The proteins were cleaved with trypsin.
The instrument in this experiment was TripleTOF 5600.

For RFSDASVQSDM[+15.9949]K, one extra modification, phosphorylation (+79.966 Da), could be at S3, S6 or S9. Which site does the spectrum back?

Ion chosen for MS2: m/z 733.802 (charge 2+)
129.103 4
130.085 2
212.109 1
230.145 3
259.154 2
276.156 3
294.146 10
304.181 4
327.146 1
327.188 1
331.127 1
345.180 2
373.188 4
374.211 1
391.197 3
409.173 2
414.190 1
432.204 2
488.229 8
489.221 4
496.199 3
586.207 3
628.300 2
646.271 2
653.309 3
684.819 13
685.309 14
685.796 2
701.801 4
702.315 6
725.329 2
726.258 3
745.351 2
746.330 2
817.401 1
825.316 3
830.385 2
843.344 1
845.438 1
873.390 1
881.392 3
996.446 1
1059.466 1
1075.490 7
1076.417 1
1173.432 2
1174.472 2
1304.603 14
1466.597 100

Modification site S3, peptide RFS[+79.9663]DASVQSDM[+15.9949]K. The assignment to S3 agrees with b4 at 586.207, y8 at 881.392 and y9 at 996.446, while the assignment to S6 does not. S3, not S9, is consistent with y4 at 496.199, b4 at 586.207 and y8 at 881.392.

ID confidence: firm, 99%
Peak assignments:
129.103: y1-H2O
130.085: y1-NH3
294.146: y2
304.181: b2
331.127: QSD internal
373.188: b7-H3PO4++
409.173: y3
432.204: y8-H2O++
488.229: b4-H3PO4
496.199: y4
586.207: b4
684.819: p-H3PO4++
701.801: p-CH4SO++
726.258: b6-H2O
745.351: b7-H3PO4
817.401: y8-CH4SO
825.316: b7-H2O
843.344: b7
881.392: y8
996.446: y9
1075.490: b10-H3PO4
1466.597: p